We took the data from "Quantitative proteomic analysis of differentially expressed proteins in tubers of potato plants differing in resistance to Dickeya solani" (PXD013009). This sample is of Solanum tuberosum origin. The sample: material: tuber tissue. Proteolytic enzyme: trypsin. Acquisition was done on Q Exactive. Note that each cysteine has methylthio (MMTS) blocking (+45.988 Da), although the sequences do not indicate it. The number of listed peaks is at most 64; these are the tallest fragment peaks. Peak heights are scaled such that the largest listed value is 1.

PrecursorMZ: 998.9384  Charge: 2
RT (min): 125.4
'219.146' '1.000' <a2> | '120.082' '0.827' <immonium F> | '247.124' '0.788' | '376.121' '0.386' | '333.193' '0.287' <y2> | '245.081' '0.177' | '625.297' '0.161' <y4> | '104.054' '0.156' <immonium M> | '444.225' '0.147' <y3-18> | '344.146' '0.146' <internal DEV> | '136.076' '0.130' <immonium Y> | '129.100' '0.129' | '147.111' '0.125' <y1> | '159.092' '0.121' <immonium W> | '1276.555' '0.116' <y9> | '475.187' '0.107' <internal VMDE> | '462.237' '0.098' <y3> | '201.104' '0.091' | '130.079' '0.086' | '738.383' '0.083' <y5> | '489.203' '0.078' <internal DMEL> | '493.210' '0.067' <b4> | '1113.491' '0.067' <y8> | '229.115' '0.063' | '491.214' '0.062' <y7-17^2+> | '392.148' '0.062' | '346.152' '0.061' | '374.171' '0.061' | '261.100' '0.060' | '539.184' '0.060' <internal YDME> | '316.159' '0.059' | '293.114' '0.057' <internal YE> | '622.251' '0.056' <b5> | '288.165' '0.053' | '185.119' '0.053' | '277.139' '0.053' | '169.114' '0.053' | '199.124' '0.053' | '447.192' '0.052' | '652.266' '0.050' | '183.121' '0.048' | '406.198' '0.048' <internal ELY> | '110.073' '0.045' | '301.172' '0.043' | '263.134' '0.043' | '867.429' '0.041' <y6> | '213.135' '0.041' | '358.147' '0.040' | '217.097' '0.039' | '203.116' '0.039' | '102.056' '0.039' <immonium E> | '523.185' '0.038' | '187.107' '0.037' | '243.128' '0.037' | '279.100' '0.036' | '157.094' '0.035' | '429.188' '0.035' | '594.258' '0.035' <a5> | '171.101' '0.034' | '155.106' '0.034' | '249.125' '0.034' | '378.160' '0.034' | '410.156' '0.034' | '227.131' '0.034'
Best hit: FVMDEVYDMELYEWK
Confidence: 99%
Next best: n/a
Explained intensity: 57%
Precursor neutral mass: 1995.862 Da
Residues whose order the peaks leave open: F1-D4, D8-M9